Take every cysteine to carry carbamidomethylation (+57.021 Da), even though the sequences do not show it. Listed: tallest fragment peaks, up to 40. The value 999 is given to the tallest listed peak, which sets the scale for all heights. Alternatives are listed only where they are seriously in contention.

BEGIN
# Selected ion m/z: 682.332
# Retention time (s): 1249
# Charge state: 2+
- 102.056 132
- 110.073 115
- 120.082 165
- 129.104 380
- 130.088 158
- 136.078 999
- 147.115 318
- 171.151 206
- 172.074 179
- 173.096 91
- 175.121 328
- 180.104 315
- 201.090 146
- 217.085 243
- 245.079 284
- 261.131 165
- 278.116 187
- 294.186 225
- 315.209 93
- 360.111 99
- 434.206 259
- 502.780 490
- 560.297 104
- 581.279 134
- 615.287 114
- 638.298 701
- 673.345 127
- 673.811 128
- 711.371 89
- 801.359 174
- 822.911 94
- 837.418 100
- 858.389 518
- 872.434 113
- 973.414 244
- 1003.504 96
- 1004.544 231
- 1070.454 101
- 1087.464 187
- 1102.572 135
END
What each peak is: 147.115 (y(1) +K), 294.186 (y(2) +F), 1004.544 (y(8)), 502.780 (y(8)^2), 560.297 (y(9)^2 +D), 245.079 (b(2) +DE), 360.111 (b(3) +D), 1070.454 (b(9)), 129.104 (y(1)-H2O), 130.088 (y(1)-NH3), 1102.572 (y(9)-NH3), 217.085 (a(2)), 673.811 (prec-NH3^2), 102.056 (imm(E)), 120.082 (imm(F))
Proposed sequence: DEDPENKIEFK [0.90]
PTMs: none
Molecular formula: C59H90N14O23
Calculated monoisotopic mass: 1362.6303 Da
Matched intensity: 36%
Bond coverage: 4 of 10
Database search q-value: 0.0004

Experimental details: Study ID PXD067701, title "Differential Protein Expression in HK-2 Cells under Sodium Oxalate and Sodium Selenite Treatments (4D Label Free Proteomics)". The material is from Homo sapiens. Conditions of this sample: strain: HK-2; material: cells; treatment: sodium oxalate. Digest: trypsin. Instrument and fragmentation method: Q Exactive, HCD.